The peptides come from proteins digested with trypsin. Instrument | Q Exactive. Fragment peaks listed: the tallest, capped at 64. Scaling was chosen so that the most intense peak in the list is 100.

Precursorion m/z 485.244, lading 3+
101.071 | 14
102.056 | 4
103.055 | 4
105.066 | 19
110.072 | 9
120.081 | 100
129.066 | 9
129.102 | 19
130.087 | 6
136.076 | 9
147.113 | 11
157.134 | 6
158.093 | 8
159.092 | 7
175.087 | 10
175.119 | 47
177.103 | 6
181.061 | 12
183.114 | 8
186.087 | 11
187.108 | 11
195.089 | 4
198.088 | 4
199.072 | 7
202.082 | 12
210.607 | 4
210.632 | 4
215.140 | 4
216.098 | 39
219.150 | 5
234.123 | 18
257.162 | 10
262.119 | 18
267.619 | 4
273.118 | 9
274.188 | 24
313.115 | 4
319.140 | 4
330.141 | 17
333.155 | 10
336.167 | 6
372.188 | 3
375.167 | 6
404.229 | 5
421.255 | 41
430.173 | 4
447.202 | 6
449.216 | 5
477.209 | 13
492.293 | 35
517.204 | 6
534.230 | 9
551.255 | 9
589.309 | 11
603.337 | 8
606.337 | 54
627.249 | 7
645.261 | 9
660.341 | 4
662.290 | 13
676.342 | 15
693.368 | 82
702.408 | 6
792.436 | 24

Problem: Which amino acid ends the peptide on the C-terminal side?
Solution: Arginine [R].

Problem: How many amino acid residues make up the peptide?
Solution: The peptide is 13 residues long.

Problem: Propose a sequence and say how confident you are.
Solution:
1. SQNFGQVSNAFVR | high, 99%

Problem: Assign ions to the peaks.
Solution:
175.119: y1
274.188: y2
421.255: y3
492.293: y4
606.337: y5
693.368: y6
792.436: y7
216.098: b2
330.141: b3
477.209: b4
534.230: b5
662.290: b6
158.093: y1-17
257.162: y2-17
404.229: y3-17
589.309: y5-17
676.342: y6-17
198.088: b2-18
199.072: b2-17
313.115: b3-17
517.204: b5-17
645.261: b6-17
449.216: a4
186.087: int. GQ
187.108: int. VS
202.082: int. SN
234.123: int. NF-28
262.119: int. NF
273.118: int. SNA
319.140: int. NFG
333.155: int. FGQ
372.188: int. GQVS
447.202: int. QNFG
101.071: imm. Q
120.081: imm. F